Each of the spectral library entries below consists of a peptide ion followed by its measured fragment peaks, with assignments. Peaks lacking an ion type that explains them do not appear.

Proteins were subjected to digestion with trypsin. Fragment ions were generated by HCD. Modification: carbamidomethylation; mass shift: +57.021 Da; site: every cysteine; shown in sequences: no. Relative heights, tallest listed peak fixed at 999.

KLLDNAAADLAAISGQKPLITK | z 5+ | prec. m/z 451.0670
157.133 166 int(LA-CO)
159.076 55 int(AD-CO)
173.128 18 int(IS-CO)
183.149 47 int(PL-CO)
185.128 124 int(LA)
186.087 47 int(NA)
187.071 79 int(AD)
201.123 196 int(IS)
211.144 109 int(PL)
229.118 106 int(LD)
230.077 16 int(DN)
230.149 69 y(2)-H2O
242.186 47 b(2)
248.160 294 y(2)
256.166 53 int(LAA)
258.108 144 int(AAD)
273.119 73 int(SGQ)
300.155 151 int(ADL)
324.227 56 int(PLI)
324.535 24 y(9)^3
328.191 46 b(6)^2
329.145 26 int(AAAD)
337.259 18 b(3)-H2O
343.160 40 int(LDN)
343.199 45 int(AAIS)
355.270 93 b(3)
361.244 70 y(3)
362.231 25 y(10)^3
363.710 45 b(7)^2
371.191 92 int(AADL)
405.758 22 y(7)-NH3^2
442.782 174 y(8)^2
447.737 18 b(9)-H2O^2
456.741 86 b(9)^2
470.297 176 b(4)
474.332 16 y(4)
477.293 15 y(9)-H2O^2
477.788 27 y(9)-NH3^2
486.297 999 y(9)^2
513.281 65 b(10)^2
542.839 270 y(10)^2
553.373 49 y(5)-H2O
566.327 19 b(5)-H2O
567.314 277 b(5)-NH3
571.381 357 y(5)
578.357 390 y(11)^2
584.339 325 b(5)
605.366 25 y(12)-NH3^2
613.876 411 y(12)^2
638.351 79 b(6)-NH3
655.376 294 b(6)
670.417 133 y(13)^2
699.475 142 y(6)
709.391 79 b(7)-NH3
726.410 120 b(7)
727.931 150 y(14)^2
728.433 177 y(14)^2 iso1
763.450 47 y(15)^2
797.457 50 b(8)
825.484 66 y(17)-H2O^2
884.554 72 y(8)
895.453 131 b(9)-NH3
912.478 556 b(9)
971.588 205 y(9)
1025.569 80 b(10)
1079.560 15 b(11)-NH3
1096.594 26 b(11)
1155.707 21 y(11)
1167.632 16 b(12)
Confidence: almost certain, 99%